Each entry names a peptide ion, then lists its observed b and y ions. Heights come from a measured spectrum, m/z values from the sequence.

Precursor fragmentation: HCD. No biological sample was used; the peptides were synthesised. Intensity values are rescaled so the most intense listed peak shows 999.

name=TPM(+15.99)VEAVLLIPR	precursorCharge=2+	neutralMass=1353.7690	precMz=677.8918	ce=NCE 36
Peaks
(175.12, 140) "y1"
(199.11, 100) "b2"
(272.17, 330) "y2"
(346.14, 120) "b3"
(385.26, 140) "y3"
(445.21, 70) "b4"
(498.34, 240) "y4"
(574.25, 30) "b5"
(611.42, 400) "y5"
(627.37, 170) "y11 2+"
(645.29, 20) "b6"
(710.49, 370) "y6"
(744.36, 20) "b7"
(781.53, 679) "y7"
(910.57, 999) "y8"
(1009.64, 699) "y9"
(1156.68, 120) "y10"

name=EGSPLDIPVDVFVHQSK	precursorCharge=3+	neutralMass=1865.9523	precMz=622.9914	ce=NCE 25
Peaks
(147.11, 10) "y1"
(187.07, 60) "b2"
(234.14, 20) "y2"
(274.10, 90) "b3"
(299.67, 10) "y5 2+"
(362.20, 30) "y3"
(373.20, 30) "y6 2+"
(422.74, 60) "y7 2+"
(480.25, 30) "y8 2+"
(499.26, 70) "y4"
(529.79, 10) "y9 2+"
(578.31, 999) "y10 2+"
(598.33, 60) "y5"
(599.27, 10) "b6"
(634.85, 240) "y11 2+"
(692.37, 380) "y12 2+"
(712.35, 20) "b7"
(745.40, 70) "y6"
(748.91, 110) "y13 2+"
(797.44, 270) "y14 2+"
(840.95, 20) "y15 2+"
(844.47, 20) "y7"
(869.46, 10) "y16 2+"
(959.49, 50) "y8"
(1058.56, 10) "y9"
(1155.62, 110) "y10"

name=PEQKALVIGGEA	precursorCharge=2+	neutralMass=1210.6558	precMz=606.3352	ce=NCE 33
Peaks
(219.10, 290) "y2"
(227.10, 622) "b2"
(276.12, 246) "y3"
(333.14, 478) "y4"
(334.19, 72) "b6 2+"
(355.16, 622) "b3"
(383.73, 246) "b7 2+"
(440.27, 130) "b8 2+"
(446.22, 521) "y5"
(468.78, 29) "b9 2+"
(483.26, 391) "b4"
(497.29, 58) "b10 2+"
(545.29, 130) "y6"
(554.29, 376) "b5"
(561.81, 232) "b11 2+"
(658.38, 29) "y7"
(667.38, 680) "b6"
(766.45, 999) "b7"
(857.51, 87) "y9"
(879.53, 521) "b8"
(936.55, 101) "b9"
(985.57, 116) "y10"
(993.57, 217) "b10"
(1114.61, 101) "y11"
(1122.62, 29) "b11"

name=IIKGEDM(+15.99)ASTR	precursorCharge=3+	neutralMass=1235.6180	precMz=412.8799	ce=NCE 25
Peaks
(175.12, 20) "y1"
(227.18, 100) "b2"
(276.17, 40) "y2"
(291.14, 30) "y5 2+"
(328.68, 30) "b6 2+"
(348.65, 10) "y6 2+"
(363.20, 230) "y3"
(402.20, 50) "b7 2+"
(434.24, 270) "y4"
(505.73, 999) "y9 2+"
(541.33, 20) "b5"
(562.27, 699) "y10 2+"
(581.27, 40) "y5"
(656.36, 60) "b6"
(696.30, 20) "y6"
(803.40, 20) "b7"
(882.36, 140) "y8"

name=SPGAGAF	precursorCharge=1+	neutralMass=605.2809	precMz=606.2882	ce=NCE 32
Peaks
(166.09, 190) "y1"
(185.09, 260) "b2"
(237.12, 110) "y2"
(242.11, 999) "b3"
(294.14, 50) "y3"
(313.15, 679) "b4"
(365.18, 50) "y4"
(370.17, 370) "b5"
(422.20, 30) "y5"
(441.21, 569) "b6"
(519.26, 559) "y6"

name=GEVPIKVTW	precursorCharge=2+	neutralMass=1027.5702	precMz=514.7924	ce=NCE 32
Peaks
(187.07, 989) "b2"
(205.10, 340) "y1"
(286.14, 130) "b3"
(306.14, 170) "y2"
(372.23, 839) "y6 2+"
(405.21, 30) "y3"
(533.31, 260) "y4"
(646.39, 150) "y5"
(723.44, 50) "b7"
(743.45, 999) "y6"
(824.49, 90) "b8"
(842.51, 70) "y7"